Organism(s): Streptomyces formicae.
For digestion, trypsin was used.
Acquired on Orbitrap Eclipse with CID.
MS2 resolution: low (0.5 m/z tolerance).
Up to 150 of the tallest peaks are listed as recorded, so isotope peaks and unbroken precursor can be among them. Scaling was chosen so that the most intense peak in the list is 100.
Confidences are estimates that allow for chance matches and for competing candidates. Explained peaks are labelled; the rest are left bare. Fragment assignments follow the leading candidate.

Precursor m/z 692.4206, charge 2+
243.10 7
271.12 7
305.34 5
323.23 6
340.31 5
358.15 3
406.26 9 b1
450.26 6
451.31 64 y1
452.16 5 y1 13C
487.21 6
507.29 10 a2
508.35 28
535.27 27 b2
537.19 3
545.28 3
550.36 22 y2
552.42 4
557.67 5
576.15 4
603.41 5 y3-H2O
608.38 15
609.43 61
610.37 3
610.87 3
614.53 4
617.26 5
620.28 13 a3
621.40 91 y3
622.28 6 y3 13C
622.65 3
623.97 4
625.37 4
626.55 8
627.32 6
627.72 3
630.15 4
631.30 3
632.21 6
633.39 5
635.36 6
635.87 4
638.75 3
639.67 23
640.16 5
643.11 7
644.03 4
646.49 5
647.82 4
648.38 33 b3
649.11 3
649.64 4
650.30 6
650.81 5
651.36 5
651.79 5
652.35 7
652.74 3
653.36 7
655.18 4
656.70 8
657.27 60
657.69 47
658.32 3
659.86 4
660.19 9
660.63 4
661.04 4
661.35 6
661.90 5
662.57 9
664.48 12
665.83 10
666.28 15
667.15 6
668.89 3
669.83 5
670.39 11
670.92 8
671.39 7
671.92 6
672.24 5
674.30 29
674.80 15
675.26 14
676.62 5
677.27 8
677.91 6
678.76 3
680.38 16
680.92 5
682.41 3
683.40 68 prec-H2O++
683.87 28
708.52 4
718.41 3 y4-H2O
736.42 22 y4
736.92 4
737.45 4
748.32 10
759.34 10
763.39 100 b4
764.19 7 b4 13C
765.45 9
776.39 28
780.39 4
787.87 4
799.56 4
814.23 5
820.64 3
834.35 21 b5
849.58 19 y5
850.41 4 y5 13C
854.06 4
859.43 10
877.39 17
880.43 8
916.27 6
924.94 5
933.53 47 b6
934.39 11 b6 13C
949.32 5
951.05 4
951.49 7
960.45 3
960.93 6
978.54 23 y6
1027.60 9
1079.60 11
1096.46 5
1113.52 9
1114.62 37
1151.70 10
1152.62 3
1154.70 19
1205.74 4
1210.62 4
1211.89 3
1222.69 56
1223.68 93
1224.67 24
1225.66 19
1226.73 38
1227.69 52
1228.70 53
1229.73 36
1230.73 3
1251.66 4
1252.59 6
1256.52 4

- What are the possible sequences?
  (+304.21)-TELDAVK(+304.21)
Probability: 99%

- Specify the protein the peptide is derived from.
  Nickel ABC transporter, periplasmic nickel-binding protein nikA2 (KY5_0784c, A0A291Q2H3), residues 136 to 142.

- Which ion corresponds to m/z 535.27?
  At m/z 535.27: b2, corresponding to the first 2 residues (TE), charge 1+.